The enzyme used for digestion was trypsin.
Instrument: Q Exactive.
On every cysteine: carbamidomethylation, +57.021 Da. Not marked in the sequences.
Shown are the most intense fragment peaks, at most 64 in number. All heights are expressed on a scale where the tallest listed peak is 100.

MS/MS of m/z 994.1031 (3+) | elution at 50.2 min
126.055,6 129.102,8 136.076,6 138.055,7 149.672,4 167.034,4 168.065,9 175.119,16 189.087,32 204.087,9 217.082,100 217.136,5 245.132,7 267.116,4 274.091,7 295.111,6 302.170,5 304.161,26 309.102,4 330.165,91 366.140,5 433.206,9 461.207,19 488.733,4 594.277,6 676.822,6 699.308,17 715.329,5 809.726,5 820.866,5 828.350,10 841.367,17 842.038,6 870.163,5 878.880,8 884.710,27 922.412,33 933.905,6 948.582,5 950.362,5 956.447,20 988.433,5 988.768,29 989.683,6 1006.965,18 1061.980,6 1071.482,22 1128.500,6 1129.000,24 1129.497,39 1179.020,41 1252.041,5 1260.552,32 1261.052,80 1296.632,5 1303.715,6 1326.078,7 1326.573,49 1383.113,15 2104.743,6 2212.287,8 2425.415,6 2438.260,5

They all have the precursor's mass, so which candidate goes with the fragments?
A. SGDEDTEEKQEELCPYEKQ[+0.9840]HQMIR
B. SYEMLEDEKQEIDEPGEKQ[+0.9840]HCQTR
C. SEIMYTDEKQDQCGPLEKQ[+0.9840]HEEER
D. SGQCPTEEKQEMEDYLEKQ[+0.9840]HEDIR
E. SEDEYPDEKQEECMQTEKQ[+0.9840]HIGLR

Selected: C, SEIMYTDEKQDQCGPLEKQ[+0.9840]HEEER.

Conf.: high, 99%
Ions assigned: 217.082 b2; 330.165 b3; 1261.052 y20++ isotope; 1179.020 y19++; 189.087 a2; 1260.552 y20++; 304.161 y2; 956.447 y7; 461.207 b4; 699.308 y5; 175.119 y1; 828.350 y6; 433.206 y3; 1326.078 y21++; 245.132 int. IM; 136.076 imm Y; 933.905 y15-NH3++; 676.822 y11++; 1128.500 y18++; 1061.980 y17-H2O++; 295.111 int. MY; 1252.041 y20-NH3++; 988.433 p-NH3+++; 217.136 int. IM-CO; 820.866 y13++; 302.170 a3; 267.116 int. MY-CO